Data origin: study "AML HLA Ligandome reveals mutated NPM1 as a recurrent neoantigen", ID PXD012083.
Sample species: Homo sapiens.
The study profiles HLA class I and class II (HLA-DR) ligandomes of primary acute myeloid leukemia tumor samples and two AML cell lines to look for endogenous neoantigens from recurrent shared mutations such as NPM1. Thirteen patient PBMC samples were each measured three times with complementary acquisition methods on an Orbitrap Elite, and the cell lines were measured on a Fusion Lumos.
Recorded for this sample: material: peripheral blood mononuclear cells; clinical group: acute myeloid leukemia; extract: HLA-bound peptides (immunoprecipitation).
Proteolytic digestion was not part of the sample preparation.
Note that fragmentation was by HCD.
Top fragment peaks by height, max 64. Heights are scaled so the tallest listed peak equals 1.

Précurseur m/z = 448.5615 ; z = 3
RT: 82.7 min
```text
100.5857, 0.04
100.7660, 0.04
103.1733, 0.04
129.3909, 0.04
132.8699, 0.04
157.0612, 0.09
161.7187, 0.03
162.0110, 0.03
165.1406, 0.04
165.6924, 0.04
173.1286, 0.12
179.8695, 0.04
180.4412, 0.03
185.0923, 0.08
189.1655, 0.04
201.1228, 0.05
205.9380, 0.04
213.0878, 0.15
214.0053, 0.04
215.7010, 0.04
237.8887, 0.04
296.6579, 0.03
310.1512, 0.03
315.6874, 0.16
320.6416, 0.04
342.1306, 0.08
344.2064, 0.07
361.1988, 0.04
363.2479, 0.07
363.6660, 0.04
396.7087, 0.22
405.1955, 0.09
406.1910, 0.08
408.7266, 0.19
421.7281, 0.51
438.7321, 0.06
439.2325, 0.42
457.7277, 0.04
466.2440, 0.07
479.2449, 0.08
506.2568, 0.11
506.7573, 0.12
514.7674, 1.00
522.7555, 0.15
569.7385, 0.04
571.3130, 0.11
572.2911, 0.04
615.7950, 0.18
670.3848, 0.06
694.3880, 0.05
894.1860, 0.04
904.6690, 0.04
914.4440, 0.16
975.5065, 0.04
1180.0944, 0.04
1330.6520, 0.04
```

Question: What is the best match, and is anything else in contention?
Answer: LSDPDEVARRW
Confidence: 99%

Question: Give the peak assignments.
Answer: 173.1286 a2 | 201.1228 b2 | 342.1306 internal PDE | 344.2064 y5^2 | 361.1988 y2 | 408.7266 y6^2 | 457.7277 y7-NH3^2 | 466.2440 y7^2 | 506.2568 y8-NH3^2 | 506.7573 y8-NH3^2 isotope | 514.7674 y8^2 | 571.3130 y4-NH3 | 572.2911 y9^2 | 615.7950 y10^2 | 670.3848 y5-NH3 | 914.4440 y7-NH3

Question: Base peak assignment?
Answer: At m/z 514.7674 the ion is y8^2, which denotes the last 8 residues (PDEVARRW), charge 2+.

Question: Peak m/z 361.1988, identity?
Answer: The identity of the m/z 361.1988 peak is y2: the last 2 residues (RW), charge 1+.

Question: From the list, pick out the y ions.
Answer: y2, y5, y6, y7, y8, y9 and y10.